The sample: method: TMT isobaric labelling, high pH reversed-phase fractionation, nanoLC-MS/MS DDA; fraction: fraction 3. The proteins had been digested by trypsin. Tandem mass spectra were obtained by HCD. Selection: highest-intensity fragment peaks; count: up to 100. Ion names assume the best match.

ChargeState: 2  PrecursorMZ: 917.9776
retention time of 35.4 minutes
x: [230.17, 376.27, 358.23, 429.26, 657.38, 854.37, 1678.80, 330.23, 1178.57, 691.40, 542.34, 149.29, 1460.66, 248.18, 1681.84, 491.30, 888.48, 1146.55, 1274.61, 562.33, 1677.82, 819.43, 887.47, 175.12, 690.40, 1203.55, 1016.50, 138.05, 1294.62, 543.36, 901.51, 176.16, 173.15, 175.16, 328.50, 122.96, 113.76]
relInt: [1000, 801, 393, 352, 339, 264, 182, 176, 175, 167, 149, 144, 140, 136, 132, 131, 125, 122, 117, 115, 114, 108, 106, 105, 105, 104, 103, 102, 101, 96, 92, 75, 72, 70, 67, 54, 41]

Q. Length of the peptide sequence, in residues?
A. Peptide length = 13 residues.

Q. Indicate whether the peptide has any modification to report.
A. Yes, it bears a TMT 6/10/11-plex tag on the N-terminus and a TMT 6/10/11-plex tag on K13.

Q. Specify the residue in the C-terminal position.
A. Lysine, written K.

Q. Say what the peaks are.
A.
tag ion 230.17
a1 330.23
b1 358.23
y1 376.27
b2 429.26
y2 491.30
b3 542.34
y3 562.33
b4 657.38
y5 690.40
y6 819.43
b6 887.47
b7 1016.50
y9 1178.57

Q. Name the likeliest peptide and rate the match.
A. (tmt)-QALDTEEEGAADK(tmt)
Match confidence: confident

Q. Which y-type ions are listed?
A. y1, y2, y3, y5, y6 and y9.

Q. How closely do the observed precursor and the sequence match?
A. Calc. m/z 917.9754, error +2.4 ppm.

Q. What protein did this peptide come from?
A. Reticulophagy regulator 2 (Retreg2, Q6NS82, Mus musculus), residues 376 to 388.